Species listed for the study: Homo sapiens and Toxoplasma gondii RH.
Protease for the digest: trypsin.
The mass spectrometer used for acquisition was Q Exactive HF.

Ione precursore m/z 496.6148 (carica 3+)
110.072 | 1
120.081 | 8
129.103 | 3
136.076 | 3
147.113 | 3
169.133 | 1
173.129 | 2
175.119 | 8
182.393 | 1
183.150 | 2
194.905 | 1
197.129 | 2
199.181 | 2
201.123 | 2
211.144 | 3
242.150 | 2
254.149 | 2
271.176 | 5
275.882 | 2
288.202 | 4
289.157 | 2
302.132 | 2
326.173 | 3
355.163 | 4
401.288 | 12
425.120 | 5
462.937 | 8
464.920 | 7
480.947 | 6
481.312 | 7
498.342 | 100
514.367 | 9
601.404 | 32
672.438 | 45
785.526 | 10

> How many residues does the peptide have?
Its length is 13 residues.

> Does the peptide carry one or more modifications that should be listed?
Yes. Modification entry: carbamidomethylation on C6.

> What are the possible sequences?
QLTEAC[Carbamidomethyl]LASLLLR (99%)

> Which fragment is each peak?
y6 (672.438); y5 (601.404); y3 (401.288); y7 (785.526); y4 (514.367); y1 (175.119); y2-NH3 (271.176); y2 (288.202); b3-NH3 (326.173); int. TEA (302.132); b2 (242.150); int. SL (201.123); int. SL-CO (173.129)

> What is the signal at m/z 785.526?
The ion y7 gives the peak at m/z 785.526; it corresponds to the last 7 residues (LASLLLR), charge 1+.

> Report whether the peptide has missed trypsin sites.
There are none.

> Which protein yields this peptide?
XPG N-terminal domain-containing protein (TGVEG_212250, V5B9R9, Toxoplasma gondii), residues 269 to 281.